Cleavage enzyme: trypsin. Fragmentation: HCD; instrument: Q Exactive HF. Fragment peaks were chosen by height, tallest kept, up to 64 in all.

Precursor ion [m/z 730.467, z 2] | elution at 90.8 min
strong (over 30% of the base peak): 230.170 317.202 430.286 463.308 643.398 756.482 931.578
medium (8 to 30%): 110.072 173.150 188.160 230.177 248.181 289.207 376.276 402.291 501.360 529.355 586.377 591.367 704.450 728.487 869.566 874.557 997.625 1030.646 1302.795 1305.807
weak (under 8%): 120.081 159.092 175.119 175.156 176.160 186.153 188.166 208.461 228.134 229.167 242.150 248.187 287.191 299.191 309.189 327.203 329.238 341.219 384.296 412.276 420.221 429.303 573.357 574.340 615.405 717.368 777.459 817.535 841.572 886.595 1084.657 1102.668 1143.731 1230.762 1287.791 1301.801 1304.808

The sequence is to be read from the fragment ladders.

Precursor at m/z 730.467 and 2+, hence neutral mass 1458.919 Da.

Reading from the C-terminal end, the y series starts at water plus a proton (19.018):
y1 376.276: +357.258 = K(+229.16)
y2 463.308: +87.032 = S
y3 591.367: +128.059 = Q
y4 704.450: +113.083 = L/I
y5 817.535: +113.085 = L/I
y6 874.557: +57.022 = G
y7 931.578: +57.021 = G
y8 1030.646: +99.068 = V
y9 1143.731: +113.085 = L/I
The gap from the last y ion to the whole peptide (MH+) is 316.20, which corresponds to S with the terminal +229.16

b series from the N-terminal end, starting value H+ (1.007):
b1 317.202: +316.195 = S with the terminal +229.16
b2 430.286: +113.084 = L/I
b3 529.355: +99.069 = V
b4 586.377: +57.022 = G
b5 643.398: +57.021 = G
b6 756.482: +113.084 = L/I
b7 869.566: +113.084 = L/I
b8 997.625: +128.059 = Q
b9 1084.657: +87.032 = S
Last b ion to whole peptide (MH+, less water): 357.26 = K(+229.16)

The matched peptide is (tmt)-SLVGGLLQSK(tmt), calculated mass 1458.918 Da. Note that the steps do not separate L from I.

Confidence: 99%
Fragment ions:
228.134,internal GGL
230.170,intact tag
242.150,internal LQ
289.207,a1
317.202,b1
327.203,internal LVGG
341.219,internal GGLL
376.276,y1
402.291,a2
412.276,b2-H2O
430.286,b2
463.308,y2
501.360,a3
529.355,b3
573.357,y3-H2O
574.340,y3-NH3
586.377,b4
591.367,y3
615.405,a5
643.398,b5
704.450,y4
728.487,a6
756.482,b6
817.535,y5
841.572,a7
869.566,b7
874.557,y6
931.578,y7
997.625,b8
1030.646,y8
1084.657,b9
1143.731,y9